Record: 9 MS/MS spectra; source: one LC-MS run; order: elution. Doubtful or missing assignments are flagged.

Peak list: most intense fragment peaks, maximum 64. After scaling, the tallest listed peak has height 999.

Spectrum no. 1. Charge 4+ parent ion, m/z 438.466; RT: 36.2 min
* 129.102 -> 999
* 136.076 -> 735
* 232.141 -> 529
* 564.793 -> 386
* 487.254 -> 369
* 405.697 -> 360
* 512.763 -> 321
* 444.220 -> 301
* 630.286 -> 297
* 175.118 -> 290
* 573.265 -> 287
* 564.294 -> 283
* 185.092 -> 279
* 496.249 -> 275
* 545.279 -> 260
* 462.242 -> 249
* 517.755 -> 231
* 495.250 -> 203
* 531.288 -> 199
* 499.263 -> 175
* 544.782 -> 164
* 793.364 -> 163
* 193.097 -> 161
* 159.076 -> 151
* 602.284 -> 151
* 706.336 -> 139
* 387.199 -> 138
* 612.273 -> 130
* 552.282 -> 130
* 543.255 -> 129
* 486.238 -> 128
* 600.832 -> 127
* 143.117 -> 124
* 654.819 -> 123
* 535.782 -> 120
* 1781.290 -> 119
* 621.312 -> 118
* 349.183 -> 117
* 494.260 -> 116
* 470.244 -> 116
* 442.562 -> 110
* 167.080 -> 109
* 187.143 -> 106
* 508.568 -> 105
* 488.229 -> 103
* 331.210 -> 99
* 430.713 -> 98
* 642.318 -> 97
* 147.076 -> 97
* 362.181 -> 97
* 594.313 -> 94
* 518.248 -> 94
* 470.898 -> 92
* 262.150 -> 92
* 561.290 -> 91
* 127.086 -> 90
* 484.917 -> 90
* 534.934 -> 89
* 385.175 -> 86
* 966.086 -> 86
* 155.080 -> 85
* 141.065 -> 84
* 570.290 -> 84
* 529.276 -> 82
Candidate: [Carbamidomethyl]-RTEEGPTLSYGRDGR
Probability: 0.50
Other contenders: RTE[Carbamidomethyl]EGPTLSYGRDGR 0.10; RTEE[Carbamidomethyl]GPTLSYGRDGR 0.10
These differ only in where the modification sits.
Ion assignments (best match):
imm(Y)	136.076
y1	175.118
y2	232.141
y6++	362.181
internal EGPT	385.175
y7++	405.697
b3	444.220
y8++	462.242
y4-NH3	486.238
y9++	512.763
y10-H2O++	552.282
y10++	561.290
b4	573.265
b5-H2O	612.273
b5	630.286
y7-NH3	793.364

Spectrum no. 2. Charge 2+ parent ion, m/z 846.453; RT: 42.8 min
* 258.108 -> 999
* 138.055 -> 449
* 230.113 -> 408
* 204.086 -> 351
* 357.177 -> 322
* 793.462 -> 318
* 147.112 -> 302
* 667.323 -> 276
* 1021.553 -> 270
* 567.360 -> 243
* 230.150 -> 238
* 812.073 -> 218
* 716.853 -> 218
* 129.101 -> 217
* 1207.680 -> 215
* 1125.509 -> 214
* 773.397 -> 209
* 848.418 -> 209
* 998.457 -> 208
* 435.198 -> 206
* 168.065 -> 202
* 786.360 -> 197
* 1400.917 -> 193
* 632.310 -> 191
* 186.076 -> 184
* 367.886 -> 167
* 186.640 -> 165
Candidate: [Carbamidomethyl]-AEVEGKDLPEHAVLK
Probability: 0.40
Other contenders: AE[Carbamidomethyl]VEGKDLPEHAVLK 0.30
These differ only in where the modification sits.
Ion assignments (best match):
y1-H2O	129.101
y1	147.112
a2	230.113
b2	258.108
b3	357.177
internal PEHA	435.198
y5	567.360
b12++	667.323
b13++	716.853
b14++	773.397
b7	786.360
y7	793.462
y9	1021.553

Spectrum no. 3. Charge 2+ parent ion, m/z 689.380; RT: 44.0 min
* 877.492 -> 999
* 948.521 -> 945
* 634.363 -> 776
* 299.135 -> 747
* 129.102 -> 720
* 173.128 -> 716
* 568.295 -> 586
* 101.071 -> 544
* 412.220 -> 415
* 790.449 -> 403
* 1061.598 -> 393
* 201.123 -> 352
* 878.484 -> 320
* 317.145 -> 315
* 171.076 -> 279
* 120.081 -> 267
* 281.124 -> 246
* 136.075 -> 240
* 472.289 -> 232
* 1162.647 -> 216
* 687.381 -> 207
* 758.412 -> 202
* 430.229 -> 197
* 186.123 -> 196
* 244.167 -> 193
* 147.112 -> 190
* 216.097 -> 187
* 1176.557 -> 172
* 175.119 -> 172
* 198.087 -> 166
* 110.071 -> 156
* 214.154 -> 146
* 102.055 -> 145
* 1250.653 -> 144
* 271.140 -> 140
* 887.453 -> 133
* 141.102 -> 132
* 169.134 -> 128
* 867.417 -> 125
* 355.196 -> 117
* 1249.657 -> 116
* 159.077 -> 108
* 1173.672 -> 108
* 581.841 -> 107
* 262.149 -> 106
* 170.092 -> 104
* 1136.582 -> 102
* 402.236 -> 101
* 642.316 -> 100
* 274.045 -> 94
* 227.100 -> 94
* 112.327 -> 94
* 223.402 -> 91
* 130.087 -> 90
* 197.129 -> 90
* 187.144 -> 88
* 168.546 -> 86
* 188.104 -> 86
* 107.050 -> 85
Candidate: [Carbamidomethyl]-ASTLASGVPSRFK
Probability: 0.65
Other contenders: none close
Ion assignments:
a1	101.071
imm(F)	120.081
y1-H2O	129.102
y1-NH3	130.087
y1	147.112
internal AS	159.077
internal VP-CO	169.134
a2	188.104
internal VP	197.129
b2-H2O	198.087
b2	216.097
b3-H2O	299.135
b3	317.145
a4	402.236
b4-H2O	412.220
b4	430.229
y11++	581.841
y5	634.363
y7	790.449
y8	877.492
y9	948.521
y10	1061.598
y11	1162.647

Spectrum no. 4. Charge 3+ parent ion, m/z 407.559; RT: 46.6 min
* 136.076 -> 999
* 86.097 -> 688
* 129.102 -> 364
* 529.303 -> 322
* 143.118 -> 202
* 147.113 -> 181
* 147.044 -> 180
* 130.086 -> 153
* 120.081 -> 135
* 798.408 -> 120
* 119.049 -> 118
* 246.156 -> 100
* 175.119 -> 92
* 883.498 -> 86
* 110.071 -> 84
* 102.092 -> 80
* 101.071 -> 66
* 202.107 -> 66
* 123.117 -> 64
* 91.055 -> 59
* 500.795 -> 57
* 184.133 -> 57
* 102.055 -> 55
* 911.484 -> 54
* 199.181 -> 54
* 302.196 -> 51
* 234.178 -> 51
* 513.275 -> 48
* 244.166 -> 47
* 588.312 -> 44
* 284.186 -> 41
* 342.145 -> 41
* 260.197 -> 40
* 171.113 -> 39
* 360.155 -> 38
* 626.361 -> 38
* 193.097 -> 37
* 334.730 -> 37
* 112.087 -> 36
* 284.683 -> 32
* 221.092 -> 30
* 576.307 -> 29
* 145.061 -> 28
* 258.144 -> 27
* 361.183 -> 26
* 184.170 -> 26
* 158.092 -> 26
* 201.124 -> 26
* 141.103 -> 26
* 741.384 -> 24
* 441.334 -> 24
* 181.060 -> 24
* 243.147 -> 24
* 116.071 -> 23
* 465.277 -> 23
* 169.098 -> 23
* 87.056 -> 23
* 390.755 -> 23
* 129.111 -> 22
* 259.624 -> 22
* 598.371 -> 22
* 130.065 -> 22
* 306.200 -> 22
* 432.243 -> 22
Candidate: YGAIRDID[Carbamidomethyl]LK
Probability: 0.65
Other contenders: YGAIRD[Carbamidomethyl]IDLK 0.05
These differ only in where the modification sits.
Ion assignments (best match):
imm(L/I)	86.097
imm(R-NH3)	112.087
y1-H2O	129.102
y1-NH3	130.086
imm(Y)	136.076
y1	147.113
a2	193.097
b2	221.092
y2	260.197
y3	432.243
y7++	465.277
y8++	500.795
y9++	529.303

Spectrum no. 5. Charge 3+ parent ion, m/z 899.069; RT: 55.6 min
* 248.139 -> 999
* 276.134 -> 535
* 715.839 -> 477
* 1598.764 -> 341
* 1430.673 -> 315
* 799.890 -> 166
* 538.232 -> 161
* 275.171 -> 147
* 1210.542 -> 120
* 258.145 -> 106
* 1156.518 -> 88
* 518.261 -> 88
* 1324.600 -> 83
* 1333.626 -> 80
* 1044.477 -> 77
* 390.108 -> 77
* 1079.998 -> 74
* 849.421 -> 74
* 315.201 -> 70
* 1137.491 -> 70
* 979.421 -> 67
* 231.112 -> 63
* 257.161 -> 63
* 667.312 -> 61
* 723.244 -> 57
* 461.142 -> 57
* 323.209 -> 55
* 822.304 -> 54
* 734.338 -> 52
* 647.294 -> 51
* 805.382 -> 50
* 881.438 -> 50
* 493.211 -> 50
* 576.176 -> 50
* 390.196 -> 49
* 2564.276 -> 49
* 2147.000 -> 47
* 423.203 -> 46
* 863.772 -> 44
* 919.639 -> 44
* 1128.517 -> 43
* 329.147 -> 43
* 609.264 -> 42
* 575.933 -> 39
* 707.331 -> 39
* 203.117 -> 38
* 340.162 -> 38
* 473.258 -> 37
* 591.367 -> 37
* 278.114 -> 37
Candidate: [Carbamidomethyl]-FAFDAC[Carbamidomethyl]NDVPAPPKESSASEGADQK
Probability: 0.75
Other contenders: none close
Ion assignments:
a2	248.139
y2-H2O	257.161
y2-NH3	258.145
y2	275.171
b2	276.134
internal PPK	323.209
internal NDV	329.147
internal C[Carbamidomethyl]ND	390.108
y3	390.196
b3	423.203
internal DAC[Carbamidomethyl]N	461.142
y5	518.261
b4	538.232
b5	609.264
y6	647.294
y13++	667.312
y14-NH3++	707.331
y14++	715.839
y7	734.338
y16++	799.890
y8	805.382
y17++	849.421
y10	979.421
y23++	1210.542
y13	1333.626
y14	1430.673
y16	1598.764

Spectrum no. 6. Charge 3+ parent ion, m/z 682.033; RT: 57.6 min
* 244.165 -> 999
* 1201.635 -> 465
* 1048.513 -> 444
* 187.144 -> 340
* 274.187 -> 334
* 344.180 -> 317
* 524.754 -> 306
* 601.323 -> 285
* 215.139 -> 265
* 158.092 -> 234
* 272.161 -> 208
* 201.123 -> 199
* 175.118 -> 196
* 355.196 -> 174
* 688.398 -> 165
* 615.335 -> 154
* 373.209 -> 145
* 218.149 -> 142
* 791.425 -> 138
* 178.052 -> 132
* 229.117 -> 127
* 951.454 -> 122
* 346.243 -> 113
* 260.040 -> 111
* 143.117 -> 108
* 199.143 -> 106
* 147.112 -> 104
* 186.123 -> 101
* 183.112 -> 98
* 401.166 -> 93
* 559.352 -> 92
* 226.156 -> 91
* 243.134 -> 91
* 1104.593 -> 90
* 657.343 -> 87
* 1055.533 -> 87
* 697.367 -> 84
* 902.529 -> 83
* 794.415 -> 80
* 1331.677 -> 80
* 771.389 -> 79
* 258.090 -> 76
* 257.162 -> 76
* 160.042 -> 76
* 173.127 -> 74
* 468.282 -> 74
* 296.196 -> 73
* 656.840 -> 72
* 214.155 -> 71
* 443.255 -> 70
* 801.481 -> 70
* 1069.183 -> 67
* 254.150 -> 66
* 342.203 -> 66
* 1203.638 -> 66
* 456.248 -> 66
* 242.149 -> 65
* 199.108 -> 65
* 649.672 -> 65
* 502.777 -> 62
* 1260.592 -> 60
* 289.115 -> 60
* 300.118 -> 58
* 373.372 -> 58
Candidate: [Carbamidomethyl]-TITLEVEPSDTIENVKAK
Probability: 0.75
Other contenders: none close
Ion assignments:
y1	147.112
internal IT-CO	187.144
y2-NH3	201.123
internal IT	215.139
y2	218.149
internal EV	229.117
internal LE	243.134
a2	244.165
b2-H2O	254.150
b2	272.161
internal PSD	300.118
internal LEV	342.203
internal TLE	344.180
y3	346.243
b3-H2O	355.196
b3	373.209
internal PSDT	401.166
y8-NH3++	443.255
b4-H2O	468.282
y5	559.352
y11++	601.323
b5	615.335
y12-H2O++	656.840
y12-NH3++	657.343
y6	688.398
y14-NH3++	771.389
y7	801.481
y8	902.529
y10	1104.593
y11	1201.635

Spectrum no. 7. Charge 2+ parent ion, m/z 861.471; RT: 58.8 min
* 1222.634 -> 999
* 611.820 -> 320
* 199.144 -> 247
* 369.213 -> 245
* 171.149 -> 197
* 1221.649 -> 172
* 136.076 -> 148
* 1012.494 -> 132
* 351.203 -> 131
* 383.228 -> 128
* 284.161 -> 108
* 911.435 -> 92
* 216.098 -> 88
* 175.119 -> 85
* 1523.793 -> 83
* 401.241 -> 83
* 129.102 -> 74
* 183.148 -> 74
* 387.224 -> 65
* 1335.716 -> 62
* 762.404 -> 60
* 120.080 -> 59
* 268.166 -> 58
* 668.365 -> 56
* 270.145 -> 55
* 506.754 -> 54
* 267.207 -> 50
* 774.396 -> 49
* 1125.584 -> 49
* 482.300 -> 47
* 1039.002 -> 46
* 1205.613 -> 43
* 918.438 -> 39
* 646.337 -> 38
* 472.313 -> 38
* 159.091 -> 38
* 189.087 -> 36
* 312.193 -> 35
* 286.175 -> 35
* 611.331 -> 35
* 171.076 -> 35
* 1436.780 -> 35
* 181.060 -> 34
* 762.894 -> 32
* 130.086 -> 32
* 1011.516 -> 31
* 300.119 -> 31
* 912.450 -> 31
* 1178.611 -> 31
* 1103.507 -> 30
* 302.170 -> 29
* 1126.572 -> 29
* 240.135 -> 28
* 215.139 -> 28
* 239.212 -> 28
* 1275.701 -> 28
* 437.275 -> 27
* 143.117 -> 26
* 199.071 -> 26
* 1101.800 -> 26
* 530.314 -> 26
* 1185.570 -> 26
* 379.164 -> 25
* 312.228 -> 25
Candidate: VVSTLPITHQD[Carbamidomethyl]WLR
Probability: 0.70
Other contenders: none close
Ion assignments:
imm(W)	159.091
internal ST-H2O	171.076
a2	171.149
y1	175.119
internal ST	189.087
b2	199.144
internal TL	215.139
b3-H2O	268.166
internal STL-H2O	284.161
b3	286.175
internal STL	302.170
internal TLP	312.193
b4-H2O	369.213
b4	387.224
internal VSTL	401.241
b5-H2O	482.300
y7++	506.754
y9++	611.820
y4	646.337
y10++	668.365
y12++	762.404
y5	774.396
y6	911.435
y7	1012.494
y8	1125.584
y9-NH3	1205.613
y9	1222.634
y10	1335.716
y11	1436.780
y12	1523.793

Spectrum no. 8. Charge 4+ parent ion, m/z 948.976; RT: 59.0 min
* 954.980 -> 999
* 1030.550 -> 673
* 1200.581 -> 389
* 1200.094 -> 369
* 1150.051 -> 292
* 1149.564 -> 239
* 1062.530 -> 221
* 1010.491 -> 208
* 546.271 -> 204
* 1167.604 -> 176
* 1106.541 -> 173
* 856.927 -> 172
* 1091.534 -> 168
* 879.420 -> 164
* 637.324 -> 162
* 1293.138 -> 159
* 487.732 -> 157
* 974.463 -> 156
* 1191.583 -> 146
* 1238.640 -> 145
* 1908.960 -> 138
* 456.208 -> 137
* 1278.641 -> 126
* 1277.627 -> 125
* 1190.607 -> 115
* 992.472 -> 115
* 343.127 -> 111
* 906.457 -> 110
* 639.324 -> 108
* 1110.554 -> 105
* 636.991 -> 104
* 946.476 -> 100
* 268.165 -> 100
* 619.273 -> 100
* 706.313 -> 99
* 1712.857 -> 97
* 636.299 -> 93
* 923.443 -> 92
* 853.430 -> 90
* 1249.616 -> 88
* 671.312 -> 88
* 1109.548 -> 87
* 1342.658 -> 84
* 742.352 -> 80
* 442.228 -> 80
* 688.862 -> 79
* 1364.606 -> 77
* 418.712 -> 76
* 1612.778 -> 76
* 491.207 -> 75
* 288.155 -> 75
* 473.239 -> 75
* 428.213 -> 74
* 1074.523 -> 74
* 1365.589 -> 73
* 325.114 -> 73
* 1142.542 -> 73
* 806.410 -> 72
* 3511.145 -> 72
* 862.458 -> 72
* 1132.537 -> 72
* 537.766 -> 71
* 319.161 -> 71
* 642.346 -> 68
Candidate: QSSGLYSLSSVVSVTSSSQPVTC[Carbamidomethyl]NVAHPATNTKVD[Carbamidomethyl]K
Probability: 0.65
Other contenders: none close
Ion assignments:
y7+++	288.155
y2	319.161
b4-NH3	343.127
b5-NH3	456.208
b5	473.239
b6-NH3	619.273
b6	636.299
y17+++	636.991
y17+++ iso1	637.324
b7-NH3	706.313
y14++	806.410
y15++	856.927
y7	862.458
y16++	906.457
b9	923.443
y17-NH3++	946.476
y17++	954.980
b10-H2O	992.472
b10	1010.491
y9	1030.550
y19++	1062.530
b11-H2O	1091.534
b11	1109.548
b11 iso1	1110.554
y21++	1149.564
y10	1167.604
b12-H2O	1190.607
b12-NH3	1191.583
y22++	1200.094
y11	1238.640
y23++	1249.616
b13-H2O	1277.627
b13-NH3	1278.641
y24++	1293.138
y25++	1342.658
y15	1712.857
y17	1908.960

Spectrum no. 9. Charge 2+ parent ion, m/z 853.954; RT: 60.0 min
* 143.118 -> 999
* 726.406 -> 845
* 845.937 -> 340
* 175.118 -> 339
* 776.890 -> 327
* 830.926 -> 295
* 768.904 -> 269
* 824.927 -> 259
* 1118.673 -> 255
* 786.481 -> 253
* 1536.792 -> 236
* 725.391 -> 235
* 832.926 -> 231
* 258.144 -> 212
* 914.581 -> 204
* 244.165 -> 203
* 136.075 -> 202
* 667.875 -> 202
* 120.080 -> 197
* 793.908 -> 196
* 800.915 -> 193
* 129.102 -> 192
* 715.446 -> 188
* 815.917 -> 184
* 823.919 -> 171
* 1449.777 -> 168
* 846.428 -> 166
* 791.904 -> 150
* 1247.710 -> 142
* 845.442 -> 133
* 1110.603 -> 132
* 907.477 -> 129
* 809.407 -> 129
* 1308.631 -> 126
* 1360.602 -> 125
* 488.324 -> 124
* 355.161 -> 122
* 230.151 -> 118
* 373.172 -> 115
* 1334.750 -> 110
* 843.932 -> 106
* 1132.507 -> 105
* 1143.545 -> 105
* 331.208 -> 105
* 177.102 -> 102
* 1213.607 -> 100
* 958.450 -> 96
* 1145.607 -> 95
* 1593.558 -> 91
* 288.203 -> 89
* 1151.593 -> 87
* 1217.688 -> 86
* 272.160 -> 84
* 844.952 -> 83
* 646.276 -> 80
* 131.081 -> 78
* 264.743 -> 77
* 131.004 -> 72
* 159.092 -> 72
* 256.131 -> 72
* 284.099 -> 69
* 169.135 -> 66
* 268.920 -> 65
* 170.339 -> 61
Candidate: [Carbamidomethyl]-ISDSEGFKANLSLLR
Probability: 0.80
Other contenders: none close
Ion assignments:
imm(F)	120.080
a1	143.118
y1	175.118
a2	230.151
b2	258.144
y2	288.203
b3-H2O	355.161
b3	373.172
y4	488.324
b6	646.276
y12++	667.875
y6	715.446
y13++	725.391
y14++	768.904
y7	786.481
parent-H2O++	844.952
parent-NH3++	845.442
y8	914.581
y10	1118.673
y11	1247.710
y12	1334.750
y13	1449.777
y14	1536.792

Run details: Sample from Mus musculus. Forebrain lysate co-immunoprecipitated with Ythdf2 antibody or IgG on Protein A/G Dynabeads; SDS-PAGE, in-gel reduction, alkylation and trypsin/Lys-C digestion; C18 cleanup; nanoLC (PepMap C18, 50 cm) on a Q Exactive Plus. Conditions of this sample: strain: C57BL/6; material: forebrain; time: postnatal day 0; genotype: Mettl14 conditional knockout (Nestin-Cre); treatment: Ythdf2 antibody pull-down; extract: co-immunoprecipitation, in-gel digest. Protease for the digest: trypsin. The peptide ions were fragmented by HCD; the mass spectrometer was Q Exactive Plus.